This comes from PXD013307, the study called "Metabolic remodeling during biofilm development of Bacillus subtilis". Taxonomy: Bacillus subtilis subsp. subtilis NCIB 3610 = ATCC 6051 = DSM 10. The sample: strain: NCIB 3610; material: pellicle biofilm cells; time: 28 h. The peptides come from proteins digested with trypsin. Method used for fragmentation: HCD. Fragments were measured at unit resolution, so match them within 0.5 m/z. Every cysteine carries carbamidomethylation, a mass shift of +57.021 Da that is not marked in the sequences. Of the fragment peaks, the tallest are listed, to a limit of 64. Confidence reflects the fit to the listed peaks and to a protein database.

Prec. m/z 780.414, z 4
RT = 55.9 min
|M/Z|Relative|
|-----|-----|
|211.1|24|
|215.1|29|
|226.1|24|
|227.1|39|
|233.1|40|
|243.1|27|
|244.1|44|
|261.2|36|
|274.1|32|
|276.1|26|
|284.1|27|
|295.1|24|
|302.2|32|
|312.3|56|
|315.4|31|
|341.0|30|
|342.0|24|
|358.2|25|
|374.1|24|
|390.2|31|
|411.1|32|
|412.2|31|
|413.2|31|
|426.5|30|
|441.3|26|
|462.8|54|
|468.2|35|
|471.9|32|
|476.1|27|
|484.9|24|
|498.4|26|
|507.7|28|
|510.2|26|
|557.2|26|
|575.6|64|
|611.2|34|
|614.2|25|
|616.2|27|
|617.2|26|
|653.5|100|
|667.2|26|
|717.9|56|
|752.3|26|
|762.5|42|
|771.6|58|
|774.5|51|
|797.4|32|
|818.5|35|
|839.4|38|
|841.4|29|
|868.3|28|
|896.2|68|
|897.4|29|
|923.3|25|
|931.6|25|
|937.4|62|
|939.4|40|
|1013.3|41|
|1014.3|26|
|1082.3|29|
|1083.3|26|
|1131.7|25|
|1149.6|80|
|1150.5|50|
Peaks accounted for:
* 312.3 = y2 +HR
* 411.1 = y3 +V
* 510.2 = y4 +V
* 611.2 = y5 +T
* 797.4 = y7 +SV
* 868.3 = y8 +A
* 939.4 = y9 +A
* 1149.6 = y11 +PI
* 468.2 = b4
* 841.4 = b9
* 471.9 = b10^2 +T
* 1013.3 = b11 +A
* 557.2 = b12^2 +V
* 614.2 = b13^2 +D
* 295.1 = y2-NH3
* 1014.3 = b11+i
* 1150.5 = y11+i
Match: RVVISGGGDTAVDWANELEPIAASVTVVHR, 0.99
PTMs: none | Intensity explained: 27% | Source protein: Ferredoxin--NADP reductase 1 (ycgT, O31475) | Taxon: Bacillus subtilis | Precursor neutral mass: 3117.627 Da